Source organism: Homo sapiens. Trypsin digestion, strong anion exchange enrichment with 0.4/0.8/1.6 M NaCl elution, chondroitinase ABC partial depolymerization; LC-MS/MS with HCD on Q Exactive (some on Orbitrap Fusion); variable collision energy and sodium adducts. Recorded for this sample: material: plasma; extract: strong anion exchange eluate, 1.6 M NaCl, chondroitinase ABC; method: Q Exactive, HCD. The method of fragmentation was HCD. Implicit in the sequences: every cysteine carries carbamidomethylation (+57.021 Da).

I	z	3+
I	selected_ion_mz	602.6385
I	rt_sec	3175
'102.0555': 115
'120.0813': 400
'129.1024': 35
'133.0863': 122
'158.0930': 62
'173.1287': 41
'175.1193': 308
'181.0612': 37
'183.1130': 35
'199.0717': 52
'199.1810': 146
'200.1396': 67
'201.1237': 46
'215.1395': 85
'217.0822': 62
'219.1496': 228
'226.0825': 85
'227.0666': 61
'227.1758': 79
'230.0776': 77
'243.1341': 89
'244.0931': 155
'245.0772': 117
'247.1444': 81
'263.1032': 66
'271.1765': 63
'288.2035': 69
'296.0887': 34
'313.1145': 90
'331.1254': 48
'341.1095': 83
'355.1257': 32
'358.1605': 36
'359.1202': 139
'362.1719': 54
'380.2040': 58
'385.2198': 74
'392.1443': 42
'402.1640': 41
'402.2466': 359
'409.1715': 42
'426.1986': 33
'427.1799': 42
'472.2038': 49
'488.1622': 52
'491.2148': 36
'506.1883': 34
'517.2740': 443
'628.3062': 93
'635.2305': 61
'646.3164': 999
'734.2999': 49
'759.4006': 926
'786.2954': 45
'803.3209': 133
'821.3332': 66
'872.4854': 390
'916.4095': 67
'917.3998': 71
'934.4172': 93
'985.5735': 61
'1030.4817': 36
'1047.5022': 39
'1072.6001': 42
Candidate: VFDENESLLLEDNIR
Probability: 99%
Other contenders: none
Mods: none
Elemental formula: C78H124N20O29
Calculated monoisotopic mass: 1804.8843 Da
Precursor mass error: +5.2 ppm
Backbone bonds with an ion: 12 of 14
Source protein: Ceruloplasmin (CP, P00450)
Position in protein: 584-598
Species: Homo sapiens
Measured neutral mass: 1804.894 Da
Order not fixed by the main ion series: V1-F2, N5-E6
Annotation:
| m/z | ion |
|---|---|
| 102.0555 | Imm-E |
| 120.0813 | Imm-F |
| 158.0930 | y1-NH3 |
| 173.1287 | internal SL-CO |
| 175.1193 | y1 |
| 183.1130 | internal SL-H2O |
| 199.0717 | internal ES-H2O |
| 199.1810 | internal LL-CO |
| 201.1237 | internal SL |
| 215.1395 | internal LE-CO |
| 217.0822 | internal ES |
| 219.1496 | a2 |
| 226.0825 | internal EN-H2O |
| 227.0666 | internal DE-H2O |
| 227.1758 | internal LL |
| 230.0776 | internal DN |
| 243.1341 | internal LE |
| 244.0931 | internal EN |
| 245.0772 | internal DE |
| 247.1444 | b2 |
| 263.1032 | internal FD |
| 271.1765 | y2-NH3 |
| 288.2035 | y2 |
| 313.1145 | internal NES-H2O |
| 331.1254 | internal NES |
| 341.1095 | internal DEN-H2O |
| 358.1605 | internal LED |
| 359.1202 | internal DEN |
| 362.1719 | b3 |
| 380.2040 | y6++ |
| 385.2198 | y3-NH3 |
| 392.1443 | internal FDE |
| 402.2466 | y3 |
| 472.2038 | internal LEDN |
| 488.1622 | internal DENE |
| 491.2148 | b4 |
| 506.1883 | internal FDEN |
| 517.2740 | y4 |
| 628.3062 | y5-H2O |
| 646.3164 | y5 |
| 734.2999 | b6 |
| 759.4006 | y6 |
| 803.3209 | b7-H2O |
| 821.3332 | b7 |
| 872.4854 | y7 |
| 916.4095 | b8-H2O |
| 934.4172 | b8 |
| 985.5735 | y8 |
| 1030.4817 | b9-NH3 |
| 1047.5022 | b9 |
| 1072.6001 | y9 |